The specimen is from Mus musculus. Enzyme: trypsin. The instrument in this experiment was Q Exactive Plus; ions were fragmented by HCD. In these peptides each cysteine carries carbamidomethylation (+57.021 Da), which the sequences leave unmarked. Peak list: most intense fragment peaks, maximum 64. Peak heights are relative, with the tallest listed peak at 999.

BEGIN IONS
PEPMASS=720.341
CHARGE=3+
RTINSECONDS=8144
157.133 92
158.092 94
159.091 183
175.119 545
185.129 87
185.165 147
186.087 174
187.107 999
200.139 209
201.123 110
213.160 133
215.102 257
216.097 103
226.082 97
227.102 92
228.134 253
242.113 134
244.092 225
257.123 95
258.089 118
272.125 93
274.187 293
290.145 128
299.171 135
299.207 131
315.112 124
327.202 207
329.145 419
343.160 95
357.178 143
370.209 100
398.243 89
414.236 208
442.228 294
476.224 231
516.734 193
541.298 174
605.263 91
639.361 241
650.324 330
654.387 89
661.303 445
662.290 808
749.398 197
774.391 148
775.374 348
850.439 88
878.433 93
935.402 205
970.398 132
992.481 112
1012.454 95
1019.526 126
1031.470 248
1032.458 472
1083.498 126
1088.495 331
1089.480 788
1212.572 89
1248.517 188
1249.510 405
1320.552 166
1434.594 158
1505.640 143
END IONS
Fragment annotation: 175.119 y1, 290.145 y2, 476.224 y3, 605.263 y4, 662.290 y5, 775.374 y6, 935.402 y7, 1032.458 y8, 516.734 y8(2+), 1089.480 y9, 1249.510 y10, 1320.552 y11, 1434.594 y12, 1505.640 y13, 215.102 b2, 272.125 b3, 329.145 b4, 442.228 b5, 541.298 b6, 654.387 b7, 158.092 y1-NH3, 187.107 a2, 414.236 a5, 157.133 internal-LA-CO, 185.129 internal-LA, 185.165 internal-IV-CO, 186.087 internal-AN, 213.160 internal-IV, 228.134 internal-GGI, 257.123 internal-ANA, 258.089 internal-PC, 299.171 internal-LAN, 315.112 internal-CGP, 327.202 internal-VGGI, 370.209 internal-LANA, 398.243 internal-VLAN, 159.091 imm. W
Interpretation: DVGGIVLANACGPCIGQ(+0.98)WDR (99%)
Molecular formula: C91H143N27O30S2; Bond coverage: 18 of 19; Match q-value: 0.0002; Source protein: Aconitate hydratase, mitochondrial (Aco2, Q99KI0); Residues: 438-457; Residues the ladder does not order: D1-V2